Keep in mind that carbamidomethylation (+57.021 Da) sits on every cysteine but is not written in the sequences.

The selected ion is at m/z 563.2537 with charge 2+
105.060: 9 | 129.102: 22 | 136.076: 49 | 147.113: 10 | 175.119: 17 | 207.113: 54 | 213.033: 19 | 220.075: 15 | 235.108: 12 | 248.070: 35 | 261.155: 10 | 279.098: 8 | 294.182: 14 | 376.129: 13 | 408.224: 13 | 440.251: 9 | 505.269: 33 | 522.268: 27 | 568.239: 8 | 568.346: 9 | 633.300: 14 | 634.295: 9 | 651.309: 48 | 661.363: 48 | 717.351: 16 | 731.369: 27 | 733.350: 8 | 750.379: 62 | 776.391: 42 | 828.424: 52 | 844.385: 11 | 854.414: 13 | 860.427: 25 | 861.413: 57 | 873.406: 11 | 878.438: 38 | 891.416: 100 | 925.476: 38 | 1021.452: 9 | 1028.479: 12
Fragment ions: 147.113 y1; 294.182 y2; 408.224 y3; 522.268 y4; 651.309 y5; 750.379 y6; 878.438 y7; 248.070 b2; 376.129 b3; 129.102 y1-H2O; 633.300 y5-H2O; 733.350 y6-NH3; 860.427 y7-H2O; 861.413 y7-NH3; 220.075 a2
Rank 1: SCQVENNFK
Chance of being right: 0.99
Not ruled out: none close
PTMs: only the fixed ones
Chemical formula: C46H72N14O17S
Precursor mass error: +0.7 ppm
Matched intensity: 39%
Bonds covered: 7 of 8
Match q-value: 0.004
From protein: Cytosol aminopeptidase (g.16878, A0A1B6FFC7)
Neutral mass: 1124.493 Da
Specificity: one end was not made by the enzyme

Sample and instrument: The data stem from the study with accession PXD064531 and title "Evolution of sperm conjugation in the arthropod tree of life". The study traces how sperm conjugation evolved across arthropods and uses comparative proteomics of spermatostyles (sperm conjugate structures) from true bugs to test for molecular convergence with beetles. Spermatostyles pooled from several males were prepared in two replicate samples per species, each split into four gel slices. Sample details: organism: Cuerna striata; material: spermatostyles (pooled from several males); extract: SDS-PAGE gel slice, in-gel tryptic digest; fraction: gel slice 3. Enzyme used for proteolysis: trypsin. MS used: Orbitrap Fusion Lumos.